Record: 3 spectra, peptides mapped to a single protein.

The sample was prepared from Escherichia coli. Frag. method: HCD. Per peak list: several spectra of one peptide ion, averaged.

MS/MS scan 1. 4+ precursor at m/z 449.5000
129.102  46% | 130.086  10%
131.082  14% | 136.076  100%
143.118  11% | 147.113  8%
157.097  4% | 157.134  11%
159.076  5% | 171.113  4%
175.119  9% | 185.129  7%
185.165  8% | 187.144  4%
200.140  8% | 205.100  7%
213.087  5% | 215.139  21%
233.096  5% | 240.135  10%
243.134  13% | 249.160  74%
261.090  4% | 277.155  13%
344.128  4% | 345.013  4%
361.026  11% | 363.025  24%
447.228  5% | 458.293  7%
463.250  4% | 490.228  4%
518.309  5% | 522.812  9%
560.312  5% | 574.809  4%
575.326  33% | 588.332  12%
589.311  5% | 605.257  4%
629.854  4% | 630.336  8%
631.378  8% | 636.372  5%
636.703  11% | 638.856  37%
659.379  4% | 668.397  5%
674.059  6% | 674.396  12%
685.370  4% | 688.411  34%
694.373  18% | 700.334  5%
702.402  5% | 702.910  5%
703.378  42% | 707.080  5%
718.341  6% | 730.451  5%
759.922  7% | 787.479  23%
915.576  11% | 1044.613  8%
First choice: LYIETMEKVLGNTRK
Probability: 99%
Annotation:
- 147.113: y1
- 518.309: y4
- 575.326: y5
- 688.411: y6
- 787.479: y7
- 915.576: y8
- 458.293: y8++
- 1044.613: y9
- 522.812: y9++
- 588.332: y10++
- 638.856: y11++
- 703.378: y12++
- 759.922: y13++
- 277.155: b2
- 129.102: y1-H2O
- 130.086: y1-NH3
- 629.854: y11-H2O++
- 694.373: y12-H2O++
- 630.336: b11-H2O++
- 249.160: a2
- 143.118: int(LG-CO)
- 171.113: int(LG)
- 205.100: int(TM-CO)
- 215.139: int(IE-CO)
- 233.096: int(TM)
- 243.134: int(IE)
- 261.090: int(ME)
- 490.228: int(TMEK)
- 136.076: Y immonium

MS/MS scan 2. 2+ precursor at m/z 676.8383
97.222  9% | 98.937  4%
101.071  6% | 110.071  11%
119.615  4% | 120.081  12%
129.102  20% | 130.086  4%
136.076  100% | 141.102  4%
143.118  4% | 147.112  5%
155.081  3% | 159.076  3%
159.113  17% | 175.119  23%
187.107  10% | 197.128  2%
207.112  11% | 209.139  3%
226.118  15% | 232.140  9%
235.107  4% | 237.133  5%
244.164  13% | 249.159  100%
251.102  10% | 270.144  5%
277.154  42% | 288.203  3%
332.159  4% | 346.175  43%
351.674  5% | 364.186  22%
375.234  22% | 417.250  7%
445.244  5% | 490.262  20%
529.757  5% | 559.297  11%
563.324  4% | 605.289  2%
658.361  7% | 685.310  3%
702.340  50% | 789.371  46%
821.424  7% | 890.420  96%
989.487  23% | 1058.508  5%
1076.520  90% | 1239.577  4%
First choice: LYSVTSPDDSLR
Probability: 99%
Annotation:
- 175.119: y1
- 288.203: y2
- 375.234: y3
- 490.262: y4
- 605.289: y5
- 702.340: y6
- 351.674: y6++
- 789.371: y7
- 890.420: y8
- 989.487: y9
- 1076.520: y10
- 1239.577: y11
- 277.154: b2
- 364.186: b3
- 685.310: y6-NH3
- 1058.508: y10-H2O
- 529.757: y10-H2O++
- 346.175: b3-H2O
- 445.244: b4-H2O
- 249.159: a2
- 159.113: int(SV-CO)
- 187.107: int(SV)
- 251.102: int(YS)
- 136.076: Y immonium

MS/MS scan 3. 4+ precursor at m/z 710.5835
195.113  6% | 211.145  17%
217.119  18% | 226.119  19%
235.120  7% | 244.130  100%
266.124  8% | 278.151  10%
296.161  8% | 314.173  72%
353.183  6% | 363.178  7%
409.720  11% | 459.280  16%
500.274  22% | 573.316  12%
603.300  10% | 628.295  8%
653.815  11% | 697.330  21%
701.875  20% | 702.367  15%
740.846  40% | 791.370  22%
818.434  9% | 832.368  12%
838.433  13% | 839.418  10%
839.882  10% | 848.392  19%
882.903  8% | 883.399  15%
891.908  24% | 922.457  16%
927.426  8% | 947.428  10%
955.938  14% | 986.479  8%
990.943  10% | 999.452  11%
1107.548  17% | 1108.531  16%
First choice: LPPASSSTTSGASNTSSTSQGDIMDQRR
Probability: 99%
Annotation:
- 459.280: y3
- 818.434: y6
- 409.720: y6++
- 653.815: y11++
- 697.330: y12++
- 740.846: y13++
- 791.370: y14++
- 848.392: y15++
- 891.908: y16++
- 927.426: y17++
- 955.938: y18++
- 999.452: y19++
- 211.145: b2
- 986.479: b11
- 839.882: y15-NH3++
- 882.903: y16-H2O++
- 883.399: y16-NH3++
- 947.428: y18-NH3++
- 990.943: y19-NH3++
- 195.113: int(PP)
- 353.183: int(PPAS)

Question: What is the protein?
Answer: Modulator of FtsH protease HflK (hflK, P0ABC7).

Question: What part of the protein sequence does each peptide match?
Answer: LYSVTSPDDSLR (174-185), LYIETMEKVLGNTRK (326-340), LPPASSSTTSGASNTSSTSQGDIMDQRR (379-406).

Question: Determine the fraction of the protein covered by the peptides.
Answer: 55 of 419 residues covered (13%).